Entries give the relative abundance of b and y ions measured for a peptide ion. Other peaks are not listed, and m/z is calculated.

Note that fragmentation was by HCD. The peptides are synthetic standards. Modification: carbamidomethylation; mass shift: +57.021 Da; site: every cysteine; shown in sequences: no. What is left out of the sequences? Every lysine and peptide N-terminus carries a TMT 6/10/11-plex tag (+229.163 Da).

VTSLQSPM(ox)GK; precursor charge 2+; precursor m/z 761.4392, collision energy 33
(1193.640 21) <y9>
(1146.603 6) <b9>
(1092.592 10) <y8>
(1089.581 3) <b8>
(1005.560 8) <y7>
(942.546 6) <b7>
(892.476 16) <y6>
(845.493 79) <b6>
(764.417 34) <y5>
(758.461 91) <b5>
(677.385 52) <y4>
(630.402 67) <b4>
(517.318 49) <b3>
(433.297 36) <y2>
(430.286 45) <b2>
(376.276 44) <y1>
(329.239 100) <b1>

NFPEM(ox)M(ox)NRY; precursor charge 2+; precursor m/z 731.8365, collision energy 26
(1119.460 15) <y8>
(1011.448 8) <b6>
(972.391 39) <y7>
(864.412 18) <b5>
(746.296 16) <y5>
(717.377 81) <b4>
(641.299 28) <b8++>
(491.282 100) <b2>
(452.225 12) <y3>
(344.213 72) <b1>
(338.182 9) <y2>

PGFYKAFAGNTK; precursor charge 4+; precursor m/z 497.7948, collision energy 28
(937.530 8) <y7>
(866.493 21) <y6>
(756.424 11) <b10++>
(719.425 72) <y5>
(699.403 28) <b9++>
(694.376 4) <b4>
(670.892 28) <b8++>
(648.388 100) <y4>
(647.898 12) <y8++>
(635.373 32) <b7++>
(591.366 43) <y3>
(561.839 58) <b6++>
(526.321 43) <b5++>
(477.323 92) <y2>
(433.750 2) <y6++>
(376.276 78) <y1>
(360.216 3) <y5++>
(296.187 6) <y3++>
(239.165 11) <y2++>

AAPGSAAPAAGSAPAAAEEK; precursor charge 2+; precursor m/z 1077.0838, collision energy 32
(1781.923 4) <y18>
(1648.849 1) <b18>
(1540.817 2) <y15>
(1469.780 6) <y14>
(1448.770 3) <b16>
(1398.743 40) <y13>
(1377.732 2) <b15>
(1301.690 3) <y12>
(1230.653 10) <y11>
(1209.642 15) <b13>
(1159.616 20) <y10>
(1138.605 9) <b12>
(1102.594 9) <y9>
(1051.573 5) <b11>
(1015.562 12) <y8>
(994.552 12) <b10>
(944.525 59) <y7>
(926.984 9) <y19++>
(923.515 12) <b9>
(891.465 32) <y18++>
(852.478 2) <b8>
(847.472 3) <y6>
(776.435 12) <y5>
(755.425 87) <b7>
(735.393 3) <y14++>
(705.398 17) <y4>
(699.875 12) <y13++>
(684.388 42) <b6>
(634.361 14) <y3>
(613.351 17) <b5>
(526.319 6) <b4>
(505.318 21) <y2>
(469.297 3) <b3>
(376.276 30) <y1>
(372.244 100) <b2>
(301.207 35) <b1>

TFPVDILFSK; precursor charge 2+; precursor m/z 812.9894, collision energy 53
(902.518 1) <b6>
(789.434 21) <b5>
(723.460 4) <y4>
(674.407 3) <b4>
(610.376 8) <y3>
(575.339 2) <b3>
(478.286 34) <b2>
(463.308 17) <y2>
(376.276 18) <y1>
(331.218 100) <b1>

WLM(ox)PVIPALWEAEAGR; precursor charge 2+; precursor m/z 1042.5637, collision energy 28
(1668.878 3) <y15>
(1581.870 3) <b11>
(1555.794 9) <y14>
(1408.758 49) <y13>
(1266.748 4) <b9>
(1212.637 8) <y11>
(1099.553 49) <y10>
(985.574 50) <b6>
(872.490 16) <b5>
(818.379 5) <y7>
(778.401 2) <y14++>
(773.422 2) <b4>
(704.883 2) <y13++>
(676.369 100) <b3>
(632.300 4) <y6>
(529.334 70) <b2>
(503.257 21) <y5>
(432.220 2) <y4>
(416.250 65) <b1>
(303.178 23) <y3>
(232.140 4) <y2>
(175.119 5) <y1>